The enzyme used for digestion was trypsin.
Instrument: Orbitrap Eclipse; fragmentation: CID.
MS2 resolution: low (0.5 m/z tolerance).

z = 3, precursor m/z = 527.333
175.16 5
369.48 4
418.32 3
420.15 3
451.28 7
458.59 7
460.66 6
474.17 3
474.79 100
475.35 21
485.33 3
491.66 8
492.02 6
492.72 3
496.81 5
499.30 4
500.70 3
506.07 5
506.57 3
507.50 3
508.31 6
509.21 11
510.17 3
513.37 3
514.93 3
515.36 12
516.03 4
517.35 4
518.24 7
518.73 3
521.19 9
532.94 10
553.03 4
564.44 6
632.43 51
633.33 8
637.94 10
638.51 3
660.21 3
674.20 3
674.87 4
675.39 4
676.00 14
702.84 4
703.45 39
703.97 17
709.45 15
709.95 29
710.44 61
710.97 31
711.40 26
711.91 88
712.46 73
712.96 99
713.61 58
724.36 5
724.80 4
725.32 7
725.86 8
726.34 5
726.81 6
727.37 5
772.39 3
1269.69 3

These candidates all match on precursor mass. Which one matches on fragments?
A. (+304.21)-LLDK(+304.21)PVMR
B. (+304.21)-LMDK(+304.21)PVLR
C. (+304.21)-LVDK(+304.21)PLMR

(+304.21)-LVDK(+304.21)PLMR, option C. The b and y ion matches total 4 for A, 5 for B and 9 for C.

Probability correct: 99%
Ions assigned:
175.16 y1
418.32 b1
474.79 y5 2+
517.35 b2
632.43 b3
633.33 b3 isotope
637.94 b6 2+
703.45 b7 2+